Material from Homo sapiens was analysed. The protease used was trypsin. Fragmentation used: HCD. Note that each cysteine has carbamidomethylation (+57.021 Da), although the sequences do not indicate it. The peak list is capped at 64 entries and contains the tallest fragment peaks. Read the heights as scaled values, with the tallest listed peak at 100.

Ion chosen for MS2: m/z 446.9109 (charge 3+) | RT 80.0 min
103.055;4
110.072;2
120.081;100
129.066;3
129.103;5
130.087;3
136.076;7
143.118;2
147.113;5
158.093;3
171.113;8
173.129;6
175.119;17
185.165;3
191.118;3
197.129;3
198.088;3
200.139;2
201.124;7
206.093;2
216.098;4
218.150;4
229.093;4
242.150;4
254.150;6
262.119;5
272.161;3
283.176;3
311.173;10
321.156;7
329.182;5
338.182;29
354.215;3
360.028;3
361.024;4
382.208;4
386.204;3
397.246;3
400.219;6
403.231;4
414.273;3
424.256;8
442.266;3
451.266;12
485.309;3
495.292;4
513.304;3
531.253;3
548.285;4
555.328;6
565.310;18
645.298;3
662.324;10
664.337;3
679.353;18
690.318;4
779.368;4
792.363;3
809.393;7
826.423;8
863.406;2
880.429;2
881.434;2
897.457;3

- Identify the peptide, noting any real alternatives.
  LGASLAFNNIYR
Estimated confidence: near certain

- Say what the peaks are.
  - immonium F, 120.08
- internal GA, 129.07
- immonium Y, 136.08
- a2, 143.12
- y1-NH3, 158.09
- b2, 171.11
- internal SL-CO, 173.13
- y1, 175.12
- internal GAS-H2O, 198.09
- internal SL, 201.12
- internal GAS, 216.10
- internal NN, 229.09
- b3, 242.15
- internal ASL-H2O, 254.15
- internal FN, 262.12
- internal ASL, 272.16
- b4-H2O, 311.17
- y2-NH3, 321.16
- b4, 329.18
- y2, 338.18
- a5, 414.27
- b5-H2O, 424.26
- b5, 442.27
- y3, 451.27
- a6, 485.31
- b6-H2O, 495.29
- b6, 513.30
- y4-NH3, 548.29
- y4, 565.31
- y5-NH3, 662.32
- y5, 679.35
- y6-NH3, 809.39
- y6, 826.42
- y7-NH3, 880.43
- y7, 897.46

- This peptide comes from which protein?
  DNA-dependent protein kinase catalytic subunit (PRKDC, P78527), residues 1076 to 1087.

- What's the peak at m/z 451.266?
  Peak m/z 451.266 -> y3: the last 3 residues (IYR), charge 1+.